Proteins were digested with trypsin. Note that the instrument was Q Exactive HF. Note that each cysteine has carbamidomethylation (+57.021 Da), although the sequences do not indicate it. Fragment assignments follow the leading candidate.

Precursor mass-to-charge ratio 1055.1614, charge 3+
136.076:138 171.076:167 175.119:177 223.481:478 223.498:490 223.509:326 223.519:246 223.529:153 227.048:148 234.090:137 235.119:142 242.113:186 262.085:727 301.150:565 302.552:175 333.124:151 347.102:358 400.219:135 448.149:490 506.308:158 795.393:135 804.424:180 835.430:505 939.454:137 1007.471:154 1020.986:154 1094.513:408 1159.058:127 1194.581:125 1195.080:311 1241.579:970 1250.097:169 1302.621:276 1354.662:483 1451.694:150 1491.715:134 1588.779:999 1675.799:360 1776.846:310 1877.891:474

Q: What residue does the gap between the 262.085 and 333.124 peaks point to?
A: The gap is 71.039, which matches alanine (A), residue mass 71.037.

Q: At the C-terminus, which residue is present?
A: R = arginine.

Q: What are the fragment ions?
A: 175.119: y1, 506.308: y4, 835.430: y7, 1007.471: y9, 1094.513: y10, 1241.579: y11, 1354.662: y12, 1491.715: y13, 1588.779: y14, 1675.799: y15, 1776.846: y16, 1877.891: y17, 939.454: y17^2, 1020.986: y18^2, 1159.058: y20^2, 1194.581: y21^2, 1451.694: y26^2, 262.085: b2, 333.124: b3, 448.149: b4, 1250.097: y22-NH3^2, 234.090: a2, 235.119: internal PH, 347.102: internal CAD, 400.219: internal LSQA, 136.076: imm(Y), 1195.080: y21^2 13C

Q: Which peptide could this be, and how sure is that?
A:
#1 TCADLSQAYLYTTSPHLFSGDAEEAFIR - confident, 99%